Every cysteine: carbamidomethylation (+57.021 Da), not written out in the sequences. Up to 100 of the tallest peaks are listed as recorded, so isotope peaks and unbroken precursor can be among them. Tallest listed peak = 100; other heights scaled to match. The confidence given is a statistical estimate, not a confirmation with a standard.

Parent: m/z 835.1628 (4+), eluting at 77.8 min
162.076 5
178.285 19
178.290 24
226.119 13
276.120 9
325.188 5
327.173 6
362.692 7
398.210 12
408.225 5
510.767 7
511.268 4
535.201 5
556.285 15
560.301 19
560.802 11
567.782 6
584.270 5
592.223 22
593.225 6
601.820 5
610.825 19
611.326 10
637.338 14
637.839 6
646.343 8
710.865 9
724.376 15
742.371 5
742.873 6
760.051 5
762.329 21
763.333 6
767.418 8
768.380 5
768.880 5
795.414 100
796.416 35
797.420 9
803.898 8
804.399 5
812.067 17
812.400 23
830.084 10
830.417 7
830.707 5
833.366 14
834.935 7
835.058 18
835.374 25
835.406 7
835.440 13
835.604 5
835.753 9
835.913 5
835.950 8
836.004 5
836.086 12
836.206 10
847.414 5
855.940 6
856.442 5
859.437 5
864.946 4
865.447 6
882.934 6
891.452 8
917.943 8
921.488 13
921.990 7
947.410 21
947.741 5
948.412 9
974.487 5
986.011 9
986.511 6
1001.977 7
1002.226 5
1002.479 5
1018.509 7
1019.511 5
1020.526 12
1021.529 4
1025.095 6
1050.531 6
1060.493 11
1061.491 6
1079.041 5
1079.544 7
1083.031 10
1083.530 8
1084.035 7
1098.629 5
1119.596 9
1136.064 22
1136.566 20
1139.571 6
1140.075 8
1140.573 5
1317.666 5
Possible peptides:
* RAAGEAPAAPQVTAEDASASLAELLNAGLGGSDNE(+14.02): 90%
Mods: methylation on E35
Monoisotopic mass: 3336.6070 Da
Error: +4.5 ppm
Matched intensity: 58%
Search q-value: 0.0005
Taxon: Escherichia coli
Precursor neutral mass: 3336.622 Da
Order not fixed by the main ion series: R1-A6, P10-Q11, S20-A22, G28-L29, G31-D33
Ion assignments:
162.08  y1
226.12  int. PQ
276.12  y2
325.19  int. PQV
327.17  b7^2
362.69  b8^2
398.21  b9^2
510.77  b11^2
511.27  b11^2 isotope
535.20  y5
556.29  b6
560.30  b12^2
560.80  b12^2 isotope
592.22  y6
593.23  y6 isotope
601.82  b13-H2O^2
610.83  b13^2
611.33  b13^2 isotope
637.34  b14-H2O^2
637.84  b14-H2O^2 isotope
646.34  b14^2
710.87  b15^2
724.38  b8
762.33  y8
763.33  y8 isotope
767.42  a9
768.38  b16^2
768.88  b16^2 isotope
795.41  b9
796.42  b9 isotope
797.42  b9 2nd isotope
803.90  b17^2
804.40  b17^2 isotope
833.37  y9
847.41  b18^2
882.93  b19^2
917.94  b20-NH3^2
947.41  y10
948.41  y10 isotope
1018.51  b22^2
1020.53  b11
1021.53  b11 isotope
1060.49  y11
1061.49  y11 isotope
1083.03  b23^2
1083.53  b23^2 isotope
1084.04  b23^2 2nd isotope
1119.60  b12
1139.57  b24^2
1140.08  b24^2 isotope
1140.57  b24^2 2nd isotope

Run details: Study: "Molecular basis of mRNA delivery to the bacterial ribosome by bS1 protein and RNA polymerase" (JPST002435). In terms of species, the sample is from Escherichia coli. Experimental condition: fraction: peptide SEC fraction 5. Proteins were proteolysed with trypsin. Tandem mass spectra were obtained on Orbitrap Fusion Lumos by means of HCD fragmentation.